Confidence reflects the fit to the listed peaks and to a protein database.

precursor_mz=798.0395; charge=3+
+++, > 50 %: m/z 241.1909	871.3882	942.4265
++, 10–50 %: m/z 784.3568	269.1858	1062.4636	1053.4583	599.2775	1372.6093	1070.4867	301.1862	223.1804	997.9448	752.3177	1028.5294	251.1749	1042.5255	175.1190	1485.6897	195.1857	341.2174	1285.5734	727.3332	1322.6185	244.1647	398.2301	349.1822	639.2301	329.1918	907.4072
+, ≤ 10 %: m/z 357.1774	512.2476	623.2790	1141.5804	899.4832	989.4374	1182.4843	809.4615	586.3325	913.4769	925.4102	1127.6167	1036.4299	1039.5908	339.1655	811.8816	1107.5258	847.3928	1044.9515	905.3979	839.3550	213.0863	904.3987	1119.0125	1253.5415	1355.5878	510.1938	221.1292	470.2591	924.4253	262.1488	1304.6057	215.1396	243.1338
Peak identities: {"241.1909": "a2", "871.3882": "y8", "942.4265": "y9", "784.3568": "y7", "269.1858": "b2", "1062.4636": "y20 2+", "1053.4583": "y10-NH3", "599.2775": "y5", "1372.6093": "y13", "1070.4867": "y10", "997.9448": "y19 2+", "251.1749": "b2-H2O", "175.1190": "y1", "1485.6897": "y14", "1285.5734": "y12", "727.3332": "y6", "1322.6185": "b12", "398.2301": "b3", "349.1822": "y3", "907.4072": "b8", "512.2476": "y4", "989.4374": "y19-NH3 2+", "925.4102": "y9-NH3", "811.8816": "y15 2+", "1107.5258": "b10", "847.3928": "y16 2+", "1119.0125": "y21 2+", "1355.5878": "y13-NH3", "924.4253": "y9-H2O", "262.1488": "y2", "1304.6057": "b12-H2O", "215.1396": "LE-CO internal", "243.1338": "LE internal"}
Possible identities:
1) [Acetyl]-LLEGEDAHLSSQQASGQSYSSR [0.80]

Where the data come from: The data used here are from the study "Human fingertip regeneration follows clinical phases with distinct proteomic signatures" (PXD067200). In terms of species, the sample is from Homo sapiens. Wound fluid proteins separated by gel; gel regions excised, reduced, alkylated, in-gel trypsin digested; retention time peptide standards spiked; nano-LC with trap column, 90 min gradient; Q Exactive HF data-dependent acquisition, label-free. Digestion enzyme: trypsin. Tandem mass spectra were obtained on Q Exactive HF.